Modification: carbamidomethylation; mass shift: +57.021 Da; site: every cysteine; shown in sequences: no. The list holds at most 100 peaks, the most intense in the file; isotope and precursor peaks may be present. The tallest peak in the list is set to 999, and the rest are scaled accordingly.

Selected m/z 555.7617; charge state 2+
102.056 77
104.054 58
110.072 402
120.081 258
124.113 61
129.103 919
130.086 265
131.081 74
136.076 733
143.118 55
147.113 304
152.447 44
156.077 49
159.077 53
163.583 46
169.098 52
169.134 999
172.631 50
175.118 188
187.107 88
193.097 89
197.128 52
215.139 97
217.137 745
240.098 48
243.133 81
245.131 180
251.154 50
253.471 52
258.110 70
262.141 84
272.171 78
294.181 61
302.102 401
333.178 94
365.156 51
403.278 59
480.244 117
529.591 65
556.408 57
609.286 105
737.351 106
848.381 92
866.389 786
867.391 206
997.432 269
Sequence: LMEQEFADK
Probability correct: 99%
Modifications: none | Explained intensity: 54% | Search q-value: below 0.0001 | Observed mass: 1109.509 Da | Order not fixed by the main ion series: none
Fragment annotation: y1 = 147.11 | y2 = 262.14 | y3 = 333.18 | y4 = 480.24 | y5 = 609.29 | y6 = 737.35 | y7 = 866.39 | y8 = 997.43 | b2 = 245.13 | y1-18 = 129.10 | y1-17 = 130.09 | y7-18 = 848.38 | a2 = 217.14 | internal-EQ-18 = 240.10 | internal-EQ = 258.11 | Imm-E = 102.06 | Imm-M = 104.05 | Imm-F = 120.08 | y7 13C = 867.39

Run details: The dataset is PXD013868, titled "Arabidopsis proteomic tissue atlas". Taxon: Arabidopsis thaliana. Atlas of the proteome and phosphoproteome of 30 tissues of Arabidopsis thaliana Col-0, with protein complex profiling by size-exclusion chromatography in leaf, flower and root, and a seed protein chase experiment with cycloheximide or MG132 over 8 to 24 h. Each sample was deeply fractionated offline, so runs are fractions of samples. The sample: strain: Columbia-0; genotype: wild type. Digestion: trypsin. MS/MS on Q Exactive HF, fragmentation by HCD.